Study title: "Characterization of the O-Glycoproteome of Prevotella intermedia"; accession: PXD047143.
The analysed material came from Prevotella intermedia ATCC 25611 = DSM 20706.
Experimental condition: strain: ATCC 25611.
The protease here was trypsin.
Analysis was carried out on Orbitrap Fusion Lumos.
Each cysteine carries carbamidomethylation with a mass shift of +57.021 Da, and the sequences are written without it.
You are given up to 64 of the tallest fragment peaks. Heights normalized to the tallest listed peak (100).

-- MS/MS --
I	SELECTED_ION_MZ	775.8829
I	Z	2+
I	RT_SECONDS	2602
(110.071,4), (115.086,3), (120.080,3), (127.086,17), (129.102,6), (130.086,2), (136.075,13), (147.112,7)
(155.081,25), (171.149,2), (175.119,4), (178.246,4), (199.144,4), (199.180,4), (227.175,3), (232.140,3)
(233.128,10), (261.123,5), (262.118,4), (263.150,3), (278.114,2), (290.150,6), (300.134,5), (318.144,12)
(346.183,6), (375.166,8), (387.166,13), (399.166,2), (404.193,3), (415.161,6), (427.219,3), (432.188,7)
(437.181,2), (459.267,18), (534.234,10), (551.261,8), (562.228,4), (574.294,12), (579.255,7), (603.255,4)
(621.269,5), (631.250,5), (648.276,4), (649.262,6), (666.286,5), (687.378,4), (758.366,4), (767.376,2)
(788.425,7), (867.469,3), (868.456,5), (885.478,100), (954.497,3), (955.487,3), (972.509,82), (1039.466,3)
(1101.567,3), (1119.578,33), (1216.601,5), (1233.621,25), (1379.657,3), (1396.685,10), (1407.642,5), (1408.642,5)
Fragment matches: y1 = 175.119, y2 = 232.140, y3 = 346.183, y4 = 459.267, y5 = 574.294, y6 = 687.378, y7 = 788.425, y8 = 885.478, y9 = 972.509, y10 = 1119.578, y11 = 1233.621, y12 = 1396.685, b2 = 155.081, b3 = 318.144, b4 = 432.188, b5 = 579.255, b6 = 666.286, y8-H2O = 867.469, y8-NH3 = 868.456, y9-H2O = 954.497, y9-NH3 = 955.487, y10-H2O = 1101.567, y11-NH3 = 1216.601, y12-NH3 = 1379.657, b3-H2O = 300.134, b4-NH3 = 415.161, b5-NH3 = 562.228, b6-H2O = 648.276, b6-NH3 = 649.262, a2 = 127.086, a3 = 290.150, a4 = 404.193, a5 = 551.261, precursor-NH3++ = 767.376, int. PY-CO = 233.128, int. PY = 261.123, int. NF = 262.118, int. YN = 278.114, int. PYN = 375.166, int. PTLD = 427.219, Imm-F = 120.080, Imm-Y = 136.075
Candidate peptides:
1. GPYNFSPTLDINGR [99%]
Monoisotopic mass: 1549.7525 Da | Explained intensity: 84% | Backbone bonds with an ion: 12 of 13 | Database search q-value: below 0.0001 | Stretches of unproven order: G1-P2